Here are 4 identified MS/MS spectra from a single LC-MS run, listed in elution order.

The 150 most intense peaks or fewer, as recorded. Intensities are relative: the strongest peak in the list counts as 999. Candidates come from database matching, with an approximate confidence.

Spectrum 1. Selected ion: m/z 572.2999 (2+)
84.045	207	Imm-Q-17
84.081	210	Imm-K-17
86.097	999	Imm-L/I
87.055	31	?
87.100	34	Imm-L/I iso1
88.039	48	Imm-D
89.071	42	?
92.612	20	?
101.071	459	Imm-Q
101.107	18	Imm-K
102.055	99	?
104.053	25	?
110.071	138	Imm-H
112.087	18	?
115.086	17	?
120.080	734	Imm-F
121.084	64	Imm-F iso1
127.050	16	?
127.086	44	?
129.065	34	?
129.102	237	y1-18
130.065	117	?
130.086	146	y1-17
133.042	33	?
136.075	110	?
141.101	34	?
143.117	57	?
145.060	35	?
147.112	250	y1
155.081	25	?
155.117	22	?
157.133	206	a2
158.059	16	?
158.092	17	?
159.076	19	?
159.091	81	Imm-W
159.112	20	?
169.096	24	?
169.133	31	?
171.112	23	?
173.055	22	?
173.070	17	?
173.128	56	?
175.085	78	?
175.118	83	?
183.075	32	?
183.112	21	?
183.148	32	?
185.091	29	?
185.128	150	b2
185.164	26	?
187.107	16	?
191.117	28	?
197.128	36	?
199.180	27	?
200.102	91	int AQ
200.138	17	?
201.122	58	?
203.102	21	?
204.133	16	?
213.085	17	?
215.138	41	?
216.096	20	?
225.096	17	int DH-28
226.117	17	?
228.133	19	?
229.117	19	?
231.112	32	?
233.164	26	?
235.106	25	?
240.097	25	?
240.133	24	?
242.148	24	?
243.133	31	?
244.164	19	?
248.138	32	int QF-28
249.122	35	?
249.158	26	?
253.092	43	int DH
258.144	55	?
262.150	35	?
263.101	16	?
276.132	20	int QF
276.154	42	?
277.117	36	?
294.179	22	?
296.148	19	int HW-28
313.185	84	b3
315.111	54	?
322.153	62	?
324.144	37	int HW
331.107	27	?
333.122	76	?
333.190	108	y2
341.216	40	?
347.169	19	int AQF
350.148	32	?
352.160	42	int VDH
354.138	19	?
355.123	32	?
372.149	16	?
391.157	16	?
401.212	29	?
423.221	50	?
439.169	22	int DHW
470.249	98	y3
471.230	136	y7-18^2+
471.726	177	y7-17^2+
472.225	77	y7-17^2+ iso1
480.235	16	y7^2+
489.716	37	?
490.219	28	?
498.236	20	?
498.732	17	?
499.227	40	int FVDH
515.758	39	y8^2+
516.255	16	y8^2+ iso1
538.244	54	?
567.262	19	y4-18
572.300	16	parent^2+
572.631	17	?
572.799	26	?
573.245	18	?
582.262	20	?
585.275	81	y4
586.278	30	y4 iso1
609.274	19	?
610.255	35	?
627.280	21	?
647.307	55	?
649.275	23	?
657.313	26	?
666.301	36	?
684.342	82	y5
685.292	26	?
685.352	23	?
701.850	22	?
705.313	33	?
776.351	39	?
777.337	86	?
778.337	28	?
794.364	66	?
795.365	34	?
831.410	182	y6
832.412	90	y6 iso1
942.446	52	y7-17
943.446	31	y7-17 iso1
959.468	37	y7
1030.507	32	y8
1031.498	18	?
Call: LAQFVDHWK (prob. 99%)

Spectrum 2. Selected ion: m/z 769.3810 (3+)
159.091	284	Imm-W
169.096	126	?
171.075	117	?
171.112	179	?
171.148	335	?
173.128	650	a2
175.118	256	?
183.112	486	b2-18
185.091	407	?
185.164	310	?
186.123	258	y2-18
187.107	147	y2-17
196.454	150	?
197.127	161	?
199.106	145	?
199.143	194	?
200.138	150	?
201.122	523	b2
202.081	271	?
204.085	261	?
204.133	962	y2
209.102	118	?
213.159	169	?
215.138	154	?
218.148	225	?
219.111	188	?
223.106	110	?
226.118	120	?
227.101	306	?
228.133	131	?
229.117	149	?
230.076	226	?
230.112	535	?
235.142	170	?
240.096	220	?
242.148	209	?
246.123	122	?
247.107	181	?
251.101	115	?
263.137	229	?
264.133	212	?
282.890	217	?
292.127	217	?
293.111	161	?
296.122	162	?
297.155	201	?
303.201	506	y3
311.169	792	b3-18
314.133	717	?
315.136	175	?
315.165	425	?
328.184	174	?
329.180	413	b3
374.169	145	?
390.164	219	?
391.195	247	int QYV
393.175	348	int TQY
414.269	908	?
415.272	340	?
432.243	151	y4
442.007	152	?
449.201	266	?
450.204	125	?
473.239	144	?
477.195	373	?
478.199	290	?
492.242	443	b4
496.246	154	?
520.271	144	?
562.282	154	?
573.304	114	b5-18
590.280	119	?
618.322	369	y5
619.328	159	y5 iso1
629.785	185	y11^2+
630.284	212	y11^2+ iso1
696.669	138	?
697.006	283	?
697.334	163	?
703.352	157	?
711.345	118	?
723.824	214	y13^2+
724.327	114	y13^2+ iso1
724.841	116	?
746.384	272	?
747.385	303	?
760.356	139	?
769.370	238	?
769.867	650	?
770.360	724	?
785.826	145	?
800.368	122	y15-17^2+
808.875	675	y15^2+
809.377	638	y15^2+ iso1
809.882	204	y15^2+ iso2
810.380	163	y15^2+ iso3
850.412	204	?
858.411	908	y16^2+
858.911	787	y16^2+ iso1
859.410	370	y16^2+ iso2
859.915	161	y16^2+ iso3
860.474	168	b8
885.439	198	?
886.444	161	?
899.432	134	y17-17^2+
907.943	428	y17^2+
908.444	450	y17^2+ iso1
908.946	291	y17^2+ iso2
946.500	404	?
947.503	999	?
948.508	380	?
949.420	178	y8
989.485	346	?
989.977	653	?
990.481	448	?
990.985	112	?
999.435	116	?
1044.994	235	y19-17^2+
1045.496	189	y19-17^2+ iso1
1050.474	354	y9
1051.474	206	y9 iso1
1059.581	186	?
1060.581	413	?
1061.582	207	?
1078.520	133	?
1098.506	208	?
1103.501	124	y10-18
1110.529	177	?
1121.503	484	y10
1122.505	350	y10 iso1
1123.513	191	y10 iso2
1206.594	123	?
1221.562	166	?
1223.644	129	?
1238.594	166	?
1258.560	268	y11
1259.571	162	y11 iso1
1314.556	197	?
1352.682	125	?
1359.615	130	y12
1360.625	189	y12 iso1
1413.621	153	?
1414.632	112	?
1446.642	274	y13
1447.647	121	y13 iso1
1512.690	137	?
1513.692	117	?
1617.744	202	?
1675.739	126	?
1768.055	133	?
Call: VTQYVVGLSTHATSEDWEVGK (prob. 99%)

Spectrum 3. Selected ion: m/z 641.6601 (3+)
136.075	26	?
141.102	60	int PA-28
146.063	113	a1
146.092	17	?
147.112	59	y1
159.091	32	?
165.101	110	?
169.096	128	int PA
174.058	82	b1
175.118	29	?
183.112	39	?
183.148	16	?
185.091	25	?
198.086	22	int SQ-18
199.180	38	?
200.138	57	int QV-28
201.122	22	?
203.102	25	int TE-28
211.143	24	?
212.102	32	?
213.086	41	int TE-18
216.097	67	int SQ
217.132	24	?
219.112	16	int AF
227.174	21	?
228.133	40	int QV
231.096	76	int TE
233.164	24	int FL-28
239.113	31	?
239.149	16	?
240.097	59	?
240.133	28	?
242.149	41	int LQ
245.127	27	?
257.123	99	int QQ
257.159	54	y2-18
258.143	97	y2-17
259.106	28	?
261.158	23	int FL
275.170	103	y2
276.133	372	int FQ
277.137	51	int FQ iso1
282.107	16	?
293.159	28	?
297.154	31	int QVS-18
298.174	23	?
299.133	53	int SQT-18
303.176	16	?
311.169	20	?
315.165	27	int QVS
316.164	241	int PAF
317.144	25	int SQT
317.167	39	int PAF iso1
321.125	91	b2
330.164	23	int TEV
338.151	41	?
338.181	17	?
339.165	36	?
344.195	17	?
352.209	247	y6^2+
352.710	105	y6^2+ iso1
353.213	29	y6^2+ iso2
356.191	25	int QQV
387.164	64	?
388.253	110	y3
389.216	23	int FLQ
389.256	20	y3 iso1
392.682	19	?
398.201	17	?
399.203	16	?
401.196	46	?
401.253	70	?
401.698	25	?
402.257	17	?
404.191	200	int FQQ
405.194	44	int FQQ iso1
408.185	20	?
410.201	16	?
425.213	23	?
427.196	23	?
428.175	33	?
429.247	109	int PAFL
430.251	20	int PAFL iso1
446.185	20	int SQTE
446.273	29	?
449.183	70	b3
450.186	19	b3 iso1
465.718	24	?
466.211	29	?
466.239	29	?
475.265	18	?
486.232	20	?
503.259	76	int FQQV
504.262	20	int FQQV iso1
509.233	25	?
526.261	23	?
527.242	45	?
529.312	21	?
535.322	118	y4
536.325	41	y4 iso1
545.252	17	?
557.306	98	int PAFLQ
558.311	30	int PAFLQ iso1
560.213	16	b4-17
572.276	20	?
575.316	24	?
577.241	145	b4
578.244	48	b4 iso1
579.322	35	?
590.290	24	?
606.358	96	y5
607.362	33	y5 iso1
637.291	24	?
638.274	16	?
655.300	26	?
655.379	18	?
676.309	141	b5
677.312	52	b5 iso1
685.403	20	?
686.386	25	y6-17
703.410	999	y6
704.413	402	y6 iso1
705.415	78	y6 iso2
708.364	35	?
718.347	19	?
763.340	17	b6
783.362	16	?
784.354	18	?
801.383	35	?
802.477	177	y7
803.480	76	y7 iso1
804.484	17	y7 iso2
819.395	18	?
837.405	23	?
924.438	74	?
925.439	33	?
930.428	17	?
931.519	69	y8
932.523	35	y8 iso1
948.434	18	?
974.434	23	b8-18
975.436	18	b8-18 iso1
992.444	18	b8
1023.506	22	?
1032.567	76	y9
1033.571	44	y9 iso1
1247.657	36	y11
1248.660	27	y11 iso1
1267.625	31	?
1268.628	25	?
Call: [Acetyl]-MFQQVSQTEVPAFLQK (prob. 99%)

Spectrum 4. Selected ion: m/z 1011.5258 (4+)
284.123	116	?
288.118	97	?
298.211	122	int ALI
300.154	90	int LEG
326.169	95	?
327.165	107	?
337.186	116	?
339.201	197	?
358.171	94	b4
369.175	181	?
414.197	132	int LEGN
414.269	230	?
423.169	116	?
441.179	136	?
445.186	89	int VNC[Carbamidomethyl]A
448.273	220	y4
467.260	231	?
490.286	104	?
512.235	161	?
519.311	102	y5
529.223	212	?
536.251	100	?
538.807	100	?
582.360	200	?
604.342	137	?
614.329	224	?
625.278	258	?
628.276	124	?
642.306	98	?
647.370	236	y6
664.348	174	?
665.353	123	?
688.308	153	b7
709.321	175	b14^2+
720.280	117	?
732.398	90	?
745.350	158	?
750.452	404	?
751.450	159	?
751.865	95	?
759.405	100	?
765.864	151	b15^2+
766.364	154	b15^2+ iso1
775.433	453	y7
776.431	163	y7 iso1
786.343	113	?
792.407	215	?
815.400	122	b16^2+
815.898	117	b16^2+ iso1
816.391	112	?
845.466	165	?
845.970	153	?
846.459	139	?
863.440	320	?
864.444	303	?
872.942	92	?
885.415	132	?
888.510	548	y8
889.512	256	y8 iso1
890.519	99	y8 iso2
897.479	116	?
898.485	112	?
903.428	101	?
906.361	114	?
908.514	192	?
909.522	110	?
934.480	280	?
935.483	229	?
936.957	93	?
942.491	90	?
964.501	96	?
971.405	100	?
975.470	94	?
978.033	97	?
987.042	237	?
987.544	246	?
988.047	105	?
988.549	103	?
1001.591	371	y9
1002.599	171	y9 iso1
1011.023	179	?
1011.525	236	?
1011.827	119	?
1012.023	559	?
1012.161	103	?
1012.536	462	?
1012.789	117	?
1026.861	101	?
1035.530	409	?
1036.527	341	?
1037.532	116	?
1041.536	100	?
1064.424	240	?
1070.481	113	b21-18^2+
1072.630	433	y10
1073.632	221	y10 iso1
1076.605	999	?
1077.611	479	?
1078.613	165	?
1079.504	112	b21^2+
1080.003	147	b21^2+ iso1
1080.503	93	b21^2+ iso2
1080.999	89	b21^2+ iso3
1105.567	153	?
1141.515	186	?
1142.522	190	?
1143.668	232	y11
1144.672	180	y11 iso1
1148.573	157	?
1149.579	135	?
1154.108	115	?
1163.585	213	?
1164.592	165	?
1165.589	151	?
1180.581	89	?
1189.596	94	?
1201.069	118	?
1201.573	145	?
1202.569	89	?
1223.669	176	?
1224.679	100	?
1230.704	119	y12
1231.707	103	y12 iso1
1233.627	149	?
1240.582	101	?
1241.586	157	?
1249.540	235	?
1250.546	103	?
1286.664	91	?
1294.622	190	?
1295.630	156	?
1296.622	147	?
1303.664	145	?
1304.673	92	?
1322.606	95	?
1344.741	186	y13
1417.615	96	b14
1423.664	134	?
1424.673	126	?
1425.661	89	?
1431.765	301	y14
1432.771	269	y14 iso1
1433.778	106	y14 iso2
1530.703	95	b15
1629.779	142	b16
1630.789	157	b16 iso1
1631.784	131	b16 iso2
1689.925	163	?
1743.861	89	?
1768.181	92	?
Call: SGVNC[Carbamidomethyl]AVSAAQKDELVLEGNDIELVSNSAALIQQATTVK (prob. 90%)

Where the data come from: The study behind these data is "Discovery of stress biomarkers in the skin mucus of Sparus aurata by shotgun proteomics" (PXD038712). Species of origin: Sparus aurata. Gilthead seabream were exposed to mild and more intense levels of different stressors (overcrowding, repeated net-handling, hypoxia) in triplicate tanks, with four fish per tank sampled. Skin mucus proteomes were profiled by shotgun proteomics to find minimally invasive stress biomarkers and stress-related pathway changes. Cleaved with trypsin. The mass spectrometer was Q Exactive.